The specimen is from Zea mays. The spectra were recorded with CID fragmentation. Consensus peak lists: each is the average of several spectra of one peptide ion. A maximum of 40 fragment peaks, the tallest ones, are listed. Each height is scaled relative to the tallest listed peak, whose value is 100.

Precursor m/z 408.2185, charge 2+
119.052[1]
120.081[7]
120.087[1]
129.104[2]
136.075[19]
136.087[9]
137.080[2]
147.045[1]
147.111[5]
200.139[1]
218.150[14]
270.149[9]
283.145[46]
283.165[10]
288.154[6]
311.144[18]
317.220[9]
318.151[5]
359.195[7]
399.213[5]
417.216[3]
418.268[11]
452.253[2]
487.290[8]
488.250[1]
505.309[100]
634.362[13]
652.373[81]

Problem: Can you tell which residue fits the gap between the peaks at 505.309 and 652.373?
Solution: A gap of 147.064 fits phenylalanine (F), residue mass 147.068.

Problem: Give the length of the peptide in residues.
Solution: Its length is 7 residues.

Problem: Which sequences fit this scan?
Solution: YFSTVAK
Estimated confidence: confident, 99%
Next best: -

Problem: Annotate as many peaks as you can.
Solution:
- immonium F, 120.081
- y1-H2O, 129.104
- immonium Y, 136.075
- immonium Y isotope, 137.080
- y1, 147.111
- y2-H2O, 200.139
- y2, 218.150
- int. STV-H2O, 270.149
- a2, 283.145
- int. STV, 288.154
- b2, 311.144
- y3, 317.220
- int. STVA, 359.195
- p-H2O++, 399.213
- y4, 418.268
- y5-H2O, 487.290
- y5, 505.309
- y6-H2O, 634.362
- y6, 652.373

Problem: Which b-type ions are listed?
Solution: b2.

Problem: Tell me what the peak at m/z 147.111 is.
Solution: At m/z 147.111 the ion is y1, which denotes the last residue (K), charge 1+.

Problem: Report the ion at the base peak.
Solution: The ion observed at m/z 505.309 is y5. It represents the last 5 residues (STVAK), charge 1+.

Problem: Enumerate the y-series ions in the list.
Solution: y1, y2, y3, y4, y5 and y6.